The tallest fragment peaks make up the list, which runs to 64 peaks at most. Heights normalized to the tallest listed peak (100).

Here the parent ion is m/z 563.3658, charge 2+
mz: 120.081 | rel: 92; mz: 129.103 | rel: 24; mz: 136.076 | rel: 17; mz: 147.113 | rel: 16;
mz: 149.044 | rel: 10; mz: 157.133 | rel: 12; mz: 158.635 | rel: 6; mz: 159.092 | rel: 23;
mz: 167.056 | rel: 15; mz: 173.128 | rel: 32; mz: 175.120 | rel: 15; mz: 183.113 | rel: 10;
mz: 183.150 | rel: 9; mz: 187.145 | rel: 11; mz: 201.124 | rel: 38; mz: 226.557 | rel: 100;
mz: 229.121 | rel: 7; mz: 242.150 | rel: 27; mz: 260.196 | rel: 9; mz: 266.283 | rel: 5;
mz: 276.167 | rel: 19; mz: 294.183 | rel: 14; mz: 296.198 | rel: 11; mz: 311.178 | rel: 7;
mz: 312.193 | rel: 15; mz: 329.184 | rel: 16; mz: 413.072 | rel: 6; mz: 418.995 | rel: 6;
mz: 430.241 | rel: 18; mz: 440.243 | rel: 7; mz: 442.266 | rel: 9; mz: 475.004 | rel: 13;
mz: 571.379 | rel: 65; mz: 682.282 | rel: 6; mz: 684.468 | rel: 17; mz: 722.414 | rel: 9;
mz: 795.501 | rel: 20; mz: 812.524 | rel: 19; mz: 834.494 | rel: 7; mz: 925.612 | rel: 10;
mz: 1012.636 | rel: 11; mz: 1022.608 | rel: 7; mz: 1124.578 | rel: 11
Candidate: ISIQIPTIIK
P(correct): 0.99
Explained intensity: 42%
Measured neutral mass: 1124.717 Da
Order not shown by the fragments: P6-I8
Assignments: y1-H2O 129.10, y1 147.11, a2 173.13, b2-H2O 183.11, b2 201.12, y2 260.20, internal-IPT-H2O 294.18, b3-H2O 296.20, internal-IPT 312.19, internal-SIQ 329.18, b4 442.27, y5 571.38, y6 684.47, y7-NH3 795.50, y7 812.52, y8 925.61, y9 1012.64

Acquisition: The analysed material came from Fomitopsis pinicola. Digestion was done with trypsin. Mass spectrometer used: Orbitrap Exploris 480.